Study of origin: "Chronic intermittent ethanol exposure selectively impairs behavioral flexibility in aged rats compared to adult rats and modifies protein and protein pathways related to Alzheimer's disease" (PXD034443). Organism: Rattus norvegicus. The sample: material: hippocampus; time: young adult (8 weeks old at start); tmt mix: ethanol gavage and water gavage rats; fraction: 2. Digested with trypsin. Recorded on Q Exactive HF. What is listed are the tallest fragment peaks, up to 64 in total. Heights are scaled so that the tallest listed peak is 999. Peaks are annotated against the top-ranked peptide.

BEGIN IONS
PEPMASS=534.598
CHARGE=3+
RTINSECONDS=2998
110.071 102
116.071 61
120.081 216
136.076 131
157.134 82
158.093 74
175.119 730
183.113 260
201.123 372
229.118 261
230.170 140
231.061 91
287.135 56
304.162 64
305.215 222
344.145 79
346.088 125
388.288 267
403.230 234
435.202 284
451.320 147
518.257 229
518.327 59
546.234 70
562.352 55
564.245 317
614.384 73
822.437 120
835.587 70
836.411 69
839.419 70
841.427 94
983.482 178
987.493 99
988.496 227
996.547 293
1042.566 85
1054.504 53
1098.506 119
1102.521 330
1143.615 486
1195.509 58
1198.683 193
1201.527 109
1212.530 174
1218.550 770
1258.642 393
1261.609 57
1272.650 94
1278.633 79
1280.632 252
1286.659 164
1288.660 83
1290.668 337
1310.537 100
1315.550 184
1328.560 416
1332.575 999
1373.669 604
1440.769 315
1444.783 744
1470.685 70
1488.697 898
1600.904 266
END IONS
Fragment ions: 120.081 = imm(F), 158.093 = y1-17, 175.119 = y1, 201.123 = a2, 229.118 = b2, 287.135 = y2-17, 304.162 = y2, 305.215 = cleaved tag, 344.145 = b3, 346.088 = int DDD, 435.202 = y3, 546.234 = y4-18, 564.245 = y4, 822.437 = int K[+304.2071]EME, 996.547 = y5, 1143.615 = y6, 1258.642 = y7, 1373.669 = y8, 1470.685 = y9-18, 1488.697 = y9
Hits:
1. LDDDFK[+304.2071]EMER, probability 99%
Chemical formula: C62[13C]7H109N15[15N]2O24S | Cleavages seen: 9 of 9 | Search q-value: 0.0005 | Residues the ladder does not order: none